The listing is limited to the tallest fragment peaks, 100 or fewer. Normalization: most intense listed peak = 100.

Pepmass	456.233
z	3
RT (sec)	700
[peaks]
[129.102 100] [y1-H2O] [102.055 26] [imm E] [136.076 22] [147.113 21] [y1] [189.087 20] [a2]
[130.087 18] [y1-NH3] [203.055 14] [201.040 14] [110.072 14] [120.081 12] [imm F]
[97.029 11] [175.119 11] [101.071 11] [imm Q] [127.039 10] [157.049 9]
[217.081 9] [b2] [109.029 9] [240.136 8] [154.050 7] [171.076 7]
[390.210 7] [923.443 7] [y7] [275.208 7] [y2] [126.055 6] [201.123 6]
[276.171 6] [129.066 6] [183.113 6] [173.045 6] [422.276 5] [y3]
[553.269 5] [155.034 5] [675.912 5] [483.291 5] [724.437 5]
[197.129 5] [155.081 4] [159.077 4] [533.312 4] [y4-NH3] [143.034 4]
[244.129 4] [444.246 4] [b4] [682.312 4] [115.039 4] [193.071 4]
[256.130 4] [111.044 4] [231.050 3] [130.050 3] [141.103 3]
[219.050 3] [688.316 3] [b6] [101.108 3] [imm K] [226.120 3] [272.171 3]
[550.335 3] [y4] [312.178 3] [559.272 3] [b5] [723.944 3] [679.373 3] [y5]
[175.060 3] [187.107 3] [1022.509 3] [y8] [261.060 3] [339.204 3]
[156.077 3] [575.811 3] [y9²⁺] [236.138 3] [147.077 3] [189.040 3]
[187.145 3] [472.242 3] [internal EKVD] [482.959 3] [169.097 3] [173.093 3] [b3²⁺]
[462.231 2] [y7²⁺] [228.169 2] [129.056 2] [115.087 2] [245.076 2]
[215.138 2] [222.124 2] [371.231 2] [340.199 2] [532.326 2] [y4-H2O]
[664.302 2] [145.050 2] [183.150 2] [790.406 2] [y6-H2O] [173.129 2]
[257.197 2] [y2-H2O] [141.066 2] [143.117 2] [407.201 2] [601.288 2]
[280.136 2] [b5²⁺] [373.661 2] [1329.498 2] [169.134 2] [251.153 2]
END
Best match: SEKVDEEQFKK
Confidence: 99%
Mods: none
Calculated monoisotopic mass: 1365.6776 Da
Share of listed intensity explained: 45%
Bond coverage: 9 of 10
Protein's organism: Plasmodium falciparum
Residues the ladder does not order: S1-E2

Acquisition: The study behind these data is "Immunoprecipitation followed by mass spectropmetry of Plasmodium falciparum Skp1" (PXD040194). The sample was sourced from Plasmodium falciparum 3D7. Cleavage enzyme: trypsin. Which instrument and fragmentation? Q Exactive HF and HCD.